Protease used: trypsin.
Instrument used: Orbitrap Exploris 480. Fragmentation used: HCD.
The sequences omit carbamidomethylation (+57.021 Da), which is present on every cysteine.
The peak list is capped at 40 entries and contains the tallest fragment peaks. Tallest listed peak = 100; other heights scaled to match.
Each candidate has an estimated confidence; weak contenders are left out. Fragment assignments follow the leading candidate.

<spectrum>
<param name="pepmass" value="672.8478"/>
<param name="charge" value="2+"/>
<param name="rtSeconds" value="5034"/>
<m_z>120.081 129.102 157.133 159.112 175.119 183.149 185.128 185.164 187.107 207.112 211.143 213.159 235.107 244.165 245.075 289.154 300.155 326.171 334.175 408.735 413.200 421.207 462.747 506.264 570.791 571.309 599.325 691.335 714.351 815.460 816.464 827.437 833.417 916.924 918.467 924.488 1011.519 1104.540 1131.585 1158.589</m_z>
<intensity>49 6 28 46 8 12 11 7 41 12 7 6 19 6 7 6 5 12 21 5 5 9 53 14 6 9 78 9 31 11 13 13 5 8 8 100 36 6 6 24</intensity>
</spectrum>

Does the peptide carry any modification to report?
No, nothing to report.

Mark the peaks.
120.081 (immonium F) | 159.112 (a_2) | 175.119 (y_1) | 183.149 (PI-CO internal) | 187.107 (b_2) | 207.112 (FS-CO internal) | 211.143 (PI internal) | 235.107 (FS internal) | 326.171 (PID internal) | 334.175 (b_3) | 413.200 (SPID internal) | 421.207 (b_4) | 462.747 (y_8(2+)) | 506.264 (y_9(2+)) | 570.791 (y_10-H2O(2+)) | 599.325 (y_5) | 714.351 (y_6) | 827.437 (y_7) | 924.488 (y_8) | 1011.519 (y_9) | 1158.589 (y_10)

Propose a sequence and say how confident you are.
SVFSPIDPNNVR (0.99)
Likely co-fragmented peptide: ALDELENQWNLGESDRK (3+), giving 185.128 (b_2) | 300.155 (b_3) | 691.335 (y_6) | 918.467 (y_8) | 1104.540 (y_9)